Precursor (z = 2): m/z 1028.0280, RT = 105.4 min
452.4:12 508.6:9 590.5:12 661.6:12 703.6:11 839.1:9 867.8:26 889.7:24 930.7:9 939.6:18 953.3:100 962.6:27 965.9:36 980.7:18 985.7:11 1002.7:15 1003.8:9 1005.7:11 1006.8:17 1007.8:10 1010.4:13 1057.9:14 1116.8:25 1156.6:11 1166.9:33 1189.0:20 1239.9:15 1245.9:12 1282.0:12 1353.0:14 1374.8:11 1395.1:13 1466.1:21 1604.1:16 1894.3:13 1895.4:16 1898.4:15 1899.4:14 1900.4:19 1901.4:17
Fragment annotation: 590.5 [y5] | 703.6 [y6 +L] | 930.7 [y8 +NL] | 1116.8 [y9 +W] | 1245.9 [y10 +E] | 1374.8 [y11 +E] | 1604.1 [y13 +TQ] | 452.4 [b1 +(+304.21)-F] | 939.6 [b5] | 1239.9 [b7 +WN] | 1353.0 [b8 +L] | 1466.1 [b9 +L]
Top candidate: (+304.21)-FTQEEWNLLSEAQR
Assignment confidence: 99%
Mods: a TMTpro tag on the N-terminus
Formula: C85[13C]7H140N22[15N]2O29
Monoisotopic mass: 2054.0394 Da
Precursor error: +1.0 ppm
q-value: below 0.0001
Measured neutral mass: 2054.041 Da
Residues the ladder does not order: T2-Q3, S10-R14

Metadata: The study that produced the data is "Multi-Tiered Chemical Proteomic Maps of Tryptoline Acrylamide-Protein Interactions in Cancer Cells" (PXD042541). The sample was taken from Homo sapiens. Sample details: strain: Ramos; material: cells. Protein cleavage by trypsin. Peptide fragmentation: CID. Fragments were measured at unit resolution, so match them within 0.5 m/z.